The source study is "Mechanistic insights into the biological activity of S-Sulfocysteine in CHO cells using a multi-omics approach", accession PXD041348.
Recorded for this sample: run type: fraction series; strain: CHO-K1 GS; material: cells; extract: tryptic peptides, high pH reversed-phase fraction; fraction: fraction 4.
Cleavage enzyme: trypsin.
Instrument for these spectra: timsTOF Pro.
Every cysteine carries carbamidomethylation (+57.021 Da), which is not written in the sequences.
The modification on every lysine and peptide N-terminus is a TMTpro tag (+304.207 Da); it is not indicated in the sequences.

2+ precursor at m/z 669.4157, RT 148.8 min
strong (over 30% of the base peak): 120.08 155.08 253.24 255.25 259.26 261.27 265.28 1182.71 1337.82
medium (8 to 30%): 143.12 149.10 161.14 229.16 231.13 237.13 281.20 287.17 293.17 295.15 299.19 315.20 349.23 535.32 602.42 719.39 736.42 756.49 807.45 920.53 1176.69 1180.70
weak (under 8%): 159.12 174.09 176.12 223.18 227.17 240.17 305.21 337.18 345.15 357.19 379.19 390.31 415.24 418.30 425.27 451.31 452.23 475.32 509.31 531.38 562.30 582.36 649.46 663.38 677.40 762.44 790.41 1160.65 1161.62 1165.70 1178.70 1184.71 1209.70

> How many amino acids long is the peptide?
Residues: 9.

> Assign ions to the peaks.
imm(F) at 120.08, b1 at 418.30, y3-NH3 at 452.23, b2 at 531.38, b3 at 602.42, y6-NH3 at 719.39, y6 at 736.42, b5 at 756.49, y7-NH3 at 790.41, y7 at 807.45, y8 at 920.53, precursor at 1337.82

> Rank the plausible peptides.
ILAPGIFFR
How sure: 95%

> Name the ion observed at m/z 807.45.
The peak at m/z 807.45 is assigned to y7, which represents the last 7 residues (APGIFFR), charge 1+.

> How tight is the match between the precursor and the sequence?
Calc. m/z 669.4169, error -1.7 ppm.